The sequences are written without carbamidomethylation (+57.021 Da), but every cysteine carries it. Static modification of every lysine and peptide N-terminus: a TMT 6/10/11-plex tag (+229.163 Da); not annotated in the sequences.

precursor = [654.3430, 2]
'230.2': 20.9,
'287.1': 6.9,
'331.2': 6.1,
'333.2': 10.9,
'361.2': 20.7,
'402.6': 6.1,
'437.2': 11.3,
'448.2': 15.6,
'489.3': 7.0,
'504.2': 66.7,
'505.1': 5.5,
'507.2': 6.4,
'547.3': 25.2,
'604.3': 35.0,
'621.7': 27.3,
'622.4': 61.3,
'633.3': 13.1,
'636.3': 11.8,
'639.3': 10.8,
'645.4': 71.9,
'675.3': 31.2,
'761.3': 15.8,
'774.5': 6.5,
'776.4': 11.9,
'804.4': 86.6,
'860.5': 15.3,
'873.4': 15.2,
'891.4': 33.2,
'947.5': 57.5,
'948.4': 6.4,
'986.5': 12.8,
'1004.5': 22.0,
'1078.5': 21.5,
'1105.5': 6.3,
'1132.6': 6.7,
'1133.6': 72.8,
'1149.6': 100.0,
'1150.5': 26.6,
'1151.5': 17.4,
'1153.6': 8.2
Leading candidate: MSVQESLER - firm
Chemical formula: C51[13C]4H95N14[15N]O19S
Calculated mass: 1306.6754 Da
Precursor mass error: -3.0 ppm
Explained intensity: 61%
Source protein: Glutamate dehydrogenase 1, mitochondrial (Glud1, P10860)
Observed mass: 1306.671 Da
Order not fixed by the main ion series: none
Matched peaks:
- y2-NH3, 287.1
- a1, 333.2
- b1, 361.2
- b2, 448.2
- y4, 504.2
- y4 iso1, 505.1
- b3, 547.3
- y5, 633.3
- precursor-H2O++, 645.4
- b4, 675.3
- y6, 761.3
- a5, 776.4
- b5, 804.4
- y7, 860.5
- b6-H2O, 873.4
- b6, 891.4
- y8, 947.5
- y8 iso1, 948.4
- b7-H2O, 986.5
- b7, 1004.5
- a8, 1105.5
- b8, 1133.6

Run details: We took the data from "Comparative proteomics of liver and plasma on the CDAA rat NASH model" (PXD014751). Source species: Rattus norvegicus. Conditions of this sample: strain: Han Wistar (RjHan:WI); time: 12 weeks on diet; diet: CDAA and CSAA animals mixed in one TMT plex. Cleavage enzyme: trypsin. Run on Orbitrap Fusion Lumos, fragmented with CID. Low-resolution MS/MS; allow 0.5 m/z on fragment masses.